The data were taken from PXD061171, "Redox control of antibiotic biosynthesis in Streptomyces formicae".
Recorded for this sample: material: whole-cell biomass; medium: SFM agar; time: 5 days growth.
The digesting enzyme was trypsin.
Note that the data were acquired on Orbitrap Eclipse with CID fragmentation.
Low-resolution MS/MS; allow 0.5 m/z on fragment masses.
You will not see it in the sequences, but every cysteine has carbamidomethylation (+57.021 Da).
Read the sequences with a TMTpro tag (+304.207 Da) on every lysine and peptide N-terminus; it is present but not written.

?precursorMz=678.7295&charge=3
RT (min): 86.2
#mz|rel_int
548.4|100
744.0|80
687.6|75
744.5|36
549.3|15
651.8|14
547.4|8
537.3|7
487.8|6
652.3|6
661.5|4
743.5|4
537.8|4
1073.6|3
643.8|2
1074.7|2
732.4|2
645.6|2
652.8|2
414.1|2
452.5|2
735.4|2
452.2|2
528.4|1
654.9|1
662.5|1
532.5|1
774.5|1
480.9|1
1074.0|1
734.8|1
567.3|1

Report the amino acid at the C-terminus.
Lysine, symbol K.

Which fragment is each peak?
548.4: y2 | 744.0: b12(2+) | 687.6: b11(2+) | 549.3: y2 isotope | 651.8: b10(2+) | 537.3: b8(2+) | 487.8: b7(2+) | 661.5: y3 | 1073.6: b8 | 662.5: y3 isotope

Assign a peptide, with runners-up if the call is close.
* GAVLEEAVNDALPK | 99%

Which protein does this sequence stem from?
Trigger factor (tig, A0ABY3WR90), residues 61 to 74.

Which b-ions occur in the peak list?
b7, b8, b10, b11 and b12.